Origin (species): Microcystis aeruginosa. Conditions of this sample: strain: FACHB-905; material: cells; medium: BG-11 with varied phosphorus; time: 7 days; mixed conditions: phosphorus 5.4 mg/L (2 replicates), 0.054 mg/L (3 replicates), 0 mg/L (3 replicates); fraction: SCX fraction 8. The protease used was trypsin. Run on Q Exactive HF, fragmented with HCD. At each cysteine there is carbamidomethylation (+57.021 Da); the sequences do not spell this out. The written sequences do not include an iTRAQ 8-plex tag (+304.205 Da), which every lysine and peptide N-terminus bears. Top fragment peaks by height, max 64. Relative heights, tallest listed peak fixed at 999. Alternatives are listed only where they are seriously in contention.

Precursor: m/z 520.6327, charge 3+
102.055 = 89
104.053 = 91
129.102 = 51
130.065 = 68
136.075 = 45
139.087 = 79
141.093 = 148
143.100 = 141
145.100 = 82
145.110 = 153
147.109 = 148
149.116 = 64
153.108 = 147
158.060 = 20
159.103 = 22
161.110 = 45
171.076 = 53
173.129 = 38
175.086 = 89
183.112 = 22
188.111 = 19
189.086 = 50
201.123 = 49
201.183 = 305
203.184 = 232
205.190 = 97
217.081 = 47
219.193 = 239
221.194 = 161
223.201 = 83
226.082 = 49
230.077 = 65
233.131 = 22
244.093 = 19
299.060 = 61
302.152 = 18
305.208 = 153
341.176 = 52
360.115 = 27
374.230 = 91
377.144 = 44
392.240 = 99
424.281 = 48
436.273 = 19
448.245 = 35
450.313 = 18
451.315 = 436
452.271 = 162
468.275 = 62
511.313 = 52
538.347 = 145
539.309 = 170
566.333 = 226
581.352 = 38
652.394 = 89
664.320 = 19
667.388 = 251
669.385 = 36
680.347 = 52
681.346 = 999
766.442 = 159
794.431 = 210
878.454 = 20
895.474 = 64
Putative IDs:
1) FNDLVTDK	very strong, 98%
Molecular formula: C56[13C]14H114N16[15N]2O21 | Theoretical neutral mass: 1558.8816 Da | Precursor mass error: -3.4 ppm | Bonds covered: 4 of 7 | Order not shown by the fragments: F1-D3, T6-D7
Labelled peaks:
ion	m/z
y1	451.315
y3	667.388
b3	681.346
b4	794.431
b3-NH3	664.320
a1	424.281
tag ion	305.208